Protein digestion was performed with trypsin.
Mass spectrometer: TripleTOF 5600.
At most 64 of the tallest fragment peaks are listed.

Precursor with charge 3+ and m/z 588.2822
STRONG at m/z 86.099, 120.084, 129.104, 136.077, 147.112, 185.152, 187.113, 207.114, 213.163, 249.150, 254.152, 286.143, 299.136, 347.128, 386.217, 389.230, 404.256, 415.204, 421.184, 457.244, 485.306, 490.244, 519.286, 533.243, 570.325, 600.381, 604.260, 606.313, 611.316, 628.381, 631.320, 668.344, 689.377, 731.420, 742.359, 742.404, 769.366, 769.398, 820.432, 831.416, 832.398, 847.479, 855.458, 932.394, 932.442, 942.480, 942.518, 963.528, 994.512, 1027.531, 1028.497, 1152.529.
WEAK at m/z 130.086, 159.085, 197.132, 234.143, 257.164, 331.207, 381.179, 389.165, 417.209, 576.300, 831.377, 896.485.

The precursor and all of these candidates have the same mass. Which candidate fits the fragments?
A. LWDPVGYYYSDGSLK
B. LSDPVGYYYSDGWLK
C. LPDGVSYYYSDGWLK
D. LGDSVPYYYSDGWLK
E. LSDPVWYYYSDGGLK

Result: A, LWDPVGYYYSDGSLK. Matches among the b and y ions: 11 for A, 1 for B, 1 for C, 2 for D and 3 for E.

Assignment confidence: 0.99
Assigned peaks: 86.099 [immonium L/I]; 129.104 [y1-H2O]; 130.086 [y1-NH3]; 136.077 [immonium Y]; 147.112 [y1]; 254.152 [internal-PVG]; 404.256 [y4]; 415.204 [b3]; 519.286 [y5]; 606.313 [y6]; 611.316 [b5]; 668.344 [b6]; 769.366 [y7]; 831.416 [b7]; 932.442 [y8]; 1152.529 [y10]